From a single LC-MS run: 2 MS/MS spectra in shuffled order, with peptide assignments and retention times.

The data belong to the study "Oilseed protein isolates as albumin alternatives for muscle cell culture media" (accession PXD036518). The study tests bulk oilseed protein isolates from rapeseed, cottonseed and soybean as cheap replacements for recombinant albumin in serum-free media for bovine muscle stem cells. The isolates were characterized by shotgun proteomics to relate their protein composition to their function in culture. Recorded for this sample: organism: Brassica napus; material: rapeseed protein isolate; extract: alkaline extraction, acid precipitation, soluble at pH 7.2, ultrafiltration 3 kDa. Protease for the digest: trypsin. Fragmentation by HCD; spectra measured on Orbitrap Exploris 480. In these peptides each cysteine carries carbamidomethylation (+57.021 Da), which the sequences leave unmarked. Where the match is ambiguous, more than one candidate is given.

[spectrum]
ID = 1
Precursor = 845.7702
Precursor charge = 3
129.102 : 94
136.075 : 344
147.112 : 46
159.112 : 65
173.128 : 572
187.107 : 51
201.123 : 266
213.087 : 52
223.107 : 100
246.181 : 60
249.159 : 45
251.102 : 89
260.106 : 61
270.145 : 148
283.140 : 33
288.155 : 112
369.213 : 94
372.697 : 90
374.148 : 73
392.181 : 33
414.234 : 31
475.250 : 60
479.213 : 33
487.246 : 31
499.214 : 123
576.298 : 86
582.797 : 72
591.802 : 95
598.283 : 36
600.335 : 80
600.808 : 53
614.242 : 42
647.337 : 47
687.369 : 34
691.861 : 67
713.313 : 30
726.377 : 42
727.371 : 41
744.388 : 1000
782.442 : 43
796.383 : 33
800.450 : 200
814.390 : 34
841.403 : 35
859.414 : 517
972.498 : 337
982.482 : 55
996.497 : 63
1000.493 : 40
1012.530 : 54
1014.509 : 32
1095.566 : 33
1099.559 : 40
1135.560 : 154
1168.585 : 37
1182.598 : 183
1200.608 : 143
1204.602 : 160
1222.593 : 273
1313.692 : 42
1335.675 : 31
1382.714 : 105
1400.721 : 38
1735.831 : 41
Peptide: SISVGDKLPDSTLSYLDPATNDVK (0.99)
Fragment matches:
147.112  y1
246.181  y2
475.250  y4
576.298  y5
647.337  y6
744.388  y7
372.697  y7^2
859.414  y8
972.498  y9
1135.560  y10
1222.593  y11
1335.675  y12
1735.831  y16
201.123  b2
288.155  b3
687.369  b7
800.450  b8
1012.530  b10
1099.559  b11
1200.608  b12
600.808  b12^2
1313.692  b13
1400.721  b14
129.102  y1-18
726.377  y7-18
841.403  y8-18
270.145  b3-18
369.213  b4-18
782.442  b8-18
1182.598  b12-18
591.802  b12-18^2
1382.714  b14-18
691.861  b14-18^2
173.128  a2
159.112  int(SV-28)
187.107  int(SV)
213.087  int(PD)
223.107  int(SY-28)
251.102  int(SY)
392.181  int(YLD)
414.234  int(GDKL)
479.213  int(SYLD)
499.214  int(PATND)
598.283  int(PATNDV)
136.075  immonium Y
Retention time: 54.1 min

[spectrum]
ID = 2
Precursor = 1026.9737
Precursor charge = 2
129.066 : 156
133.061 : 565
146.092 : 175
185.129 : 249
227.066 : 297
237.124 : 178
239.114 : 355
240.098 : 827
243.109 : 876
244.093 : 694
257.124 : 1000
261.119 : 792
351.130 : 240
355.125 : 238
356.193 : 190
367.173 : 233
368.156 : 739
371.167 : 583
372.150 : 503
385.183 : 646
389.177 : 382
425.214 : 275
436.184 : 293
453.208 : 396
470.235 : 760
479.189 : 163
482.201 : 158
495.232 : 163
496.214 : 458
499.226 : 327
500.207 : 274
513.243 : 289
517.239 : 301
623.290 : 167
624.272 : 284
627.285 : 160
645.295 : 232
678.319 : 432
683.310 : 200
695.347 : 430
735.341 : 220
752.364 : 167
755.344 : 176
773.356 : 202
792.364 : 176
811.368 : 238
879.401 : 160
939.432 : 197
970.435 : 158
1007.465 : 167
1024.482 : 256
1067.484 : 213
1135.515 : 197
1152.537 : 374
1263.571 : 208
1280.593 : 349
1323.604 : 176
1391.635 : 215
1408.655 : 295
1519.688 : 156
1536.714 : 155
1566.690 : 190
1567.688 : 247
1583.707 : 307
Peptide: LAGNNPQGGSQQQQQQQQN (0.99)
Fragment matches:
133.061  y1
261.119  y2
389.177  y3
517.239  y4
645.295  y5
773.356  y6
1583.707  y14
185.129  b2
356.193  b4
470.235  b5
695.347  b7
752.364  b8
1024.482  b11
1152.537  b12
1280.593  b13
1408.655  b14
1536.714  b15
243.109  y2-18
244.093  y2-17
371.167  y3-18
372.150  y3-17
499.226  y4-18
500.207  y4-17
1566.690  y14-17
453.208  b5-17
678.319  b7-17
735.341  b8-17
792.364  b9-17
879.401  b10-17
1135.515  b12-17
1263.571  b13-17
1391.635  b14-17
1519.688  b15-17
129.066  int(AG)
257.124  int(QQ)
385.183  int(QQQ)
513.243  int(QQQQ)
1567.688  y14-17 iso1
Retention time: 31.0 min